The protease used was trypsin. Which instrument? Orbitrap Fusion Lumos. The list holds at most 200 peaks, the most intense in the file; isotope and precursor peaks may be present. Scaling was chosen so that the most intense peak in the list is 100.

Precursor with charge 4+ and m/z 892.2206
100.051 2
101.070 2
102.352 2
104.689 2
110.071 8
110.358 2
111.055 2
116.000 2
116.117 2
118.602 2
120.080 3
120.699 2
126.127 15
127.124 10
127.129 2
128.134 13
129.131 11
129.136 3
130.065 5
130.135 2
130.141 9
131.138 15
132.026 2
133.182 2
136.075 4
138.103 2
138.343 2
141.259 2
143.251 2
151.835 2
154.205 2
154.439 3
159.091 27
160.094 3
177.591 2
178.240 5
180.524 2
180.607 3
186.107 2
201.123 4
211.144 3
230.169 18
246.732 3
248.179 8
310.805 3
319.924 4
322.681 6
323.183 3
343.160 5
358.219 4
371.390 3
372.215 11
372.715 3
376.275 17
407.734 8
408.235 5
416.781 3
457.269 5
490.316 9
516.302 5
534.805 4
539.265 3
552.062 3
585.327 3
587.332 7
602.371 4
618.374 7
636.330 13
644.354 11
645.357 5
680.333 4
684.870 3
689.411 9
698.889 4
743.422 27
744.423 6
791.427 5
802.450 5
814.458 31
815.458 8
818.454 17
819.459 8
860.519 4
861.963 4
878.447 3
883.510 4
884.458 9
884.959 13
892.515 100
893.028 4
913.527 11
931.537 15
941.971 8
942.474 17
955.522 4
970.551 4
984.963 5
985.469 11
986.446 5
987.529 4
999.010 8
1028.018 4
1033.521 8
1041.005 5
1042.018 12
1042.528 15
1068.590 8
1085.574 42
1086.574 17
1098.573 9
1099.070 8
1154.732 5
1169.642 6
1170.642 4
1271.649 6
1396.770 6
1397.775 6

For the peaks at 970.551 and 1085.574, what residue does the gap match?
gap=115.023; residue=aspartate (D); residue mass=115.027

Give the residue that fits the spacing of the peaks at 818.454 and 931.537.
A residue mass of 113.084, that of leucine or isoleucine (L/I), matches the observed gap of 113.083.

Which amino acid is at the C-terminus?
Lysine [K].

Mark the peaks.
376.28 -> y1 +K(+229.16); 490.32 -> y2 +N; 618.37 -> y3 +Q; 689.41 -> y4 +A; 818.45 -> y5 +E; 931.54 -> y6 +I; 1068.59 -> y7 +H; 534.81 -> y7^2; 1169.64 -> y8 +T; 585.33 -> y8^2; 1396.77 -> y11 +GGL; 698.89 -> y11^2; 791.43 -> y13^2 +NA; 884.46 -> y15^2 +GE; 941.97 -> y16^2 +D; 1098.57 -> y19^2 +LSI; 587.33 -> b4; 644.35 -> b5 +G; 743.42 -> b6 +V; 814.46 -> b7 +A; 913.53 -> b8 +V; 970.55 -> b9 +G; 1085.57 -> b10 +D; 1271.65 -> b11 +W; 457.27 -> y6-H2O^2; 1033.52 -> y18-NH3^2; 201.12 -> internal-LS; 343.16 -> internal-AVGD; 101.07 -> immonium Q; 110.07 -> immonium H; 159.09 -> immonium W; 230.17 -> intact tag; 126.13 -> reporter; 127.12 -> reporter; 127.13 -> reporter; 128.13 -> reporter; 129.13 -> reporter; 129.14 -> reporter; 130.14 -> reporter; 130.14 -> reporter; 131.14 -> reporter; 160.09 -> immonium W isotope; 645.36 -> b5 isotope; 744.42 -> b6 isotope; 815.46 -> b7 isotope; 819.46 -> y5 isotope; 884.96 -> y15^2 isotope; 942.47 -> y16^2 isotope; 1086.57 -> b10 isotope; 1099.07 -> y19^2 isotope; 1170.64 -> y8 isotope; 1397.78 -> y11 isotope

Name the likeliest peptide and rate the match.
(+229.16)-ASQAGVAVGDWVLSIDGENAGGLTHIEAQNK(+229.16)
Est. probability: 99%
Alternatives: none close

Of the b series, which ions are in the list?
b4, b5, b6, b7, b8, b9, b10 and b11.

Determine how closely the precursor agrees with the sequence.
The calculated m/z is 892.2217, so the error is -1.3 ppm.

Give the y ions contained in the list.
y1, y2, y3, y4, y5, y6, y7, y8, y11, y13, y15, y16 and y19.

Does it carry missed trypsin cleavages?
None.